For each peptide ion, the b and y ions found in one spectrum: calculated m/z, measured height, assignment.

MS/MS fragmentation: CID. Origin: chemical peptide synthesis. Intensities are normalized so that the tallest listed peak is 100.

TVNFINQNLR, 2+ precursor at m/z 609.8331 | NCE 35
(1044.547 4.0) [b(9)] (1018.543 31.0) [y(8)] (904.500 19.0) [y(7)]
(817.420 2.0) [b(7)] (757.432 41.0) [y(6)] (689.362 3.0) [b(6)]
(644.347 53.0) [y(5)] (575.319 11.0) [b(5)] (559.309 2.0) [y(9)(2+)]
(530.305 9.0) [y(4)] (509.775 100.0) [y(8)(2+)] (462.235 17.0) [b(4)]
(452.754 2.0) [y(7)(2+)] (402.246 11.0) [y(3)] (315.166 9.0) [b(3)]
(288.203 3.0) [y(2)] (201.123 8.0) [b(2)] (175.119 3.0) [y(1)]

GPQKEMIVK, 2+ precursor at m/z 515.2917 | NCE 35
(883.471 100.0) [b(8)] (875.502 22.0) [y(7)] (784.402 63.0) [b(7)]
(747.443 75.0) [y(6)] (671.318 13.0) [b(6)] (619.348 59.0) [y(5)]
(540.278 12.0) [b(5)] (490.306 31.0) [y(4)] (486.781 36.0) [y(8)(2+)]
(442.239 2.0) [b(8)(2+)] (438.255 6.0) [y(7)(2+)] (411.235 12.0) [b(4)]
(392.705 3.0) [b(7)(2+)] (374.225 2.0) [y(6)(2+)] (359.265 10.0) [y(3)]
(283.140 8.0) [b(3)] (246.181 26.0) [y(2)] (245.657 1.0) [y(4)(2+)]
(155.081 2.0) [b(2)] (147.113 6.0) [y(1)]

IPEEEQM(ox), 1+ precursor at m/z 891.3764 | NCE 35
(778.292 66.0) [y(6)] (726.330 100.0) [b(6)] (681.240 6.0) [y(5)]
(598.272 63.0) [b(5)] (552.197 5.0) [y(4)] (469.229 13.0) [b(4)]
(423.154 3.0) [y(3)] (340.187 2.0) [b(3)] (294.112 7.0) [y(2)]

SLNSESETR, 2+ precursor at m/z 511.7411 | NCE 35
(848.363 11.6) [b(8)] (822.359 100.0) [y(7)] (747.316 7.0) [b(7)]
(708.316 39.5) [y(6)] (621.284 20.9) [y(5)] (618.273 4.7) [b(6)]
(531.241 7.0) [b(5)] (492.241 62.8) [y(4)] (468.225 11.6) [y(8)(2+)]
(411.683 34.9) [y(7)(2+)] (405.209 14.0) [y(3)] (402.198 16.3) [b(4)]
(354.662 2.3) [y(6)(2+)] (315.166 7.0) [b(3)] (276.167 16.3) [y(2)]
(201.123 23.3) [b(2)] (175.119 11.6) [y(1)]

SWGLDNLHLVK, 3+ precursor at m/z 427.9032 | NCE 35
(597.835 3.0) [y(10)(2+)] (504.795 100.0) [y(9)(2+)] (496.324 3.0) [y(4)]
(476.285 3.0) [y(8)(2+)] (419.743 3.0) [y(7)(2+)] (274.119 15.0) [b(2)]
(246.181 11.0) [y(2)]

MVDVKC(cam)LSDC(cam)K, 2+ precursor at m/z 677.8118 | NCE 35
(1223.576 2.2) [y(10)] (1208.511 18.7) [b(10)] (1124.507 33.0) [y(9)]
(1048.480 100.0) [b(9)] (1009.481 35.2) [y(8)] (933.453 8.8) [b(8)]
(910.412 58.3) [y(7)] (846.421 19.8) [b(7)] (782.317 73.6) [y(6)]
(733.337 7.7) [b(6)] (622.286 23.1) [y(5)] (612.292 26.4) [y(10)(2+)]
(604.759 26.4) [b(10)(2+)] (573.307 9.9) [b(5)] (562.757 56.1) [y(9)(2+)]
(524.744 3.3) [b(9)(2+)] (509.202 26.4) [y(4)] (505.244 42.8) [y(8)(2+)]
(467.230 1.1) [b(8)(2+)] (455.710 11.0) [y(7)(2+)] (445.212 13.2) [b(4)]
(422.170 8.8) [y(3)] (391.662 2.2) [y(6)(2+)] (367.172 1.1) [b(6)(2+)]
(346.143 41.7) [b(3)] (307.143 81.3) [y(2)] (231.116 8.8) [b(2)]

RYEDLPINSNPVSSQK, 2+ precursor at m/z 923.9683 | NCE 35
(1700.824 3.0) [b(15)] (1690.828 2.0) [y(15)] (1572.765 5.0) [b(14)]
(1527.765 1.0) [y(14)] (1485.733 11.0) [b(13)] (1398.701 31.0) [b(12)]
(1299.633 1.0) [b(11)] (1283.695 80.0) [y(12)] (1202.580 56.0) [b(10)]
(1170.611 44.0) [y(11)] (1088.537 10.0) [b(9)] (1073.559 3.0) [y(10)]
(1001.505 15.0) [b(8)] (960.474 16.0) [y(9)] (887.462 27.0) [b(7)]
(846.432 9.0) [y(8)] (774.378 3.0) [b(6)] (759.400 9.0) [y(7)]
(743.370 2.0) [b(13)(2+)] (699.854 1.0) [b(12)(2+)] (677.325 48.0) [b(5)]
(650.320 3.0) [b(11)(2+)] (645.357 32.0) [y(6)] (601.794 1.0) [b(10)(2+)]
(564.241 100.0) [b(4)] (548.304 3.0) [y(5)] (544.772 2.0) [b(9)(2+)]
(449.214 21.0) [b(3)] (362.203 5.0) [y(3)] (320.172 2.0) [b(2)]
(275.171 2.0) [y(2)]

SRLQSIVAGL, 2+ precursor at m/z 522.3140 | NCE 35
(912.526 23.0) [b(9)] (855.505 69.0) [b(8)] (800.488 4.0) [y(8)]
(784.468 100.0) [b(7)] (687.404 2.0) [y(7)] (685.399 61.0) [b(6)]
(572.315 5.0) [b(5)] (559.345 11.0) [y(6)] (485.283 17.0) [b(4)]
(472.313 4.0) [y(5)] (456.767 57.0) [b(9)(2+)] (428.256 36.0) [b(8)(2+)]
(392.737 8.0) [b(7)(2+)] (359.229 40.0) [y(4)] (357.224 1.0) [b(3)]
(343.203 1.0) [b(6)(2+)] (286.661 1.0) [b(5)(2+)] (260.160 41.0) [y(3)]
(244.140 2.0) [b(2)] (189.123 32.0) [y(2)]

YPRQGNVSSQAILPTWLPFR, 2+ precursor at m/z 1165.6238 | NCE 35
(1914.023 8.2) [y(17)] (1912.008 14.1) [b(17)] (1798.923 5.9) [b(16)]
(1785.965 4.7) [y(16)] (1728.943 3.5) [y(15)] (1614.900 4.7) [y(14)]
(1612.844 3.5) [b(15)] (1515.832 12.9) [y(13)] (1511.797 1.2) [b(14)]
(1428.800 8.2) [y(12)] (1414.744 18.8) [b(13)] (1341.768 3.5) [y(11)]
(1301.660 10.6) [b(12)] (1213.709 8.2) [y(10)] (1188.576 3.5) [b(11)]
(1142.672 18.8) [y(9)] (1117.538 23.5) [b(10)] (1084.092 9.4) [y(19)(2+)]
(1078.568 2.4) [b(19)(2+)] (1035.566 36.5) [y(18)(2+)] (1029.588 100.0) [y(8)]
(1005.034 2.4) [b(18)(2+)] (989.480 4.7) [b(9)] (957.515 3.5) [y(17)(2+)]
(956.507 3.5) [b(17)(2+)] (916.504 36.5) [y(7)] (902.448 3.5) [b(8)]
(899.965 2.4) [b(16)(2+)] (893.486 1.2) [y(16)(2+)] (864.975 3.5) [y(15)(2+)]
(819.451 3.5) [y(6)] (806.926 2.4) [b(15)(2+)] (758.420 5.9) [y(13)(2+)]
(756.402 2.4) [b(14)(2+)] (718.404 4.7) [y(5)] (716.347 2.4) [b(6)]
(651.333 1.2) [b(12)(2+)] (607.358 2.4) [y(10)(2+)] (602.305 2.4) [b(5)]
(532.324 4.7) [y(4)] (419.240 4.7) [y(3)] (417.224 2.4) [b(3)]

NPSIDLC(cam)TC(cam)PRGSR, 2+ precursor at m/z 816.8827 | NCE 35
(1458.646 3.0) [b(13)] (1314.593 4.0) [b(11)] (1221.546 2.0) [y(10)]
(1106.519 17.0) [y(9)] (993.435 3.0) [y(8)] (833.405 2.0) [y(7)]
(800.361 6.0) [b(7)] (759.861 14.0) [y(13)(2+)] (732.357 3.0) [y(6)]
(729.827 2.0) [b(13)(2+)] (711.335 30.0) [y(12)(2+)] (686.311 2.0) [b(12)(2+)]
(667.819 3.0) [y(11)(2+)] (640.330 2.0) [b(6)] (611.277 4.0) [y(10)(2+)]
(572.326 5.0) [y(5)] (553.763 100.0) [y(9)(2+)] (527.246 8.0) [b(5)]
(497.221 2.0) [y(8)(2+)] (475.274 1.0) [y(4)] (417.206 2.0) [y(7)(2+)]
(319.172 4.0) [y(3)]

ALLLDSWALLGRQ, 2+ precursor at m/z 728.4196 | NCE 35
(1309.763 50.0) [b(12)] (1271.711 3.0) [y(11)] (1158.627 9.0) [y(10)]
(1153.662 17.0) [b(11)] (1096.640 57.0) [b(10)] (1045.542 22.0) [y(9)]
(983.556 39.0) [b(9)] (930.516 13.0) [y(8)] (870.472 21.0) [b(8)]
(843.484 11.0) [y(7)] (799.435 15.0) [b(7)] (692.901 9.0) [y(12)(2+)]
(657.404 37.0) [y(6)] (655.385 100.0) [b(12)(2+)] (636.359 11.0) [y(11)(2+)]
(613.356 12.0) [b(6)] (586.367 38.0) [y(5)] (579.817 4.0) [y(10)(2+)]
(526.324 7.0) [b(5)] (523.275 2.0) [y(9)(2+)] (473.283 44.0) [y(4)]
(411.297 8.0) [b(4)] (360.199 64.0) [y(3)] (303.178 13.0) [y(2)]
(298.213 8.0) [b(3)]

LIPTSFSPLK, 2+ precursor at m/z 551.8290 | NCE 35
(876.483 22.0) [y(8)] (678.382 1.0) [y(6)] (495.287 1.0) [y(9)(2+)]
(438.745 100.0) [y(8)(2+)] (227.175 6.0) [b(2)]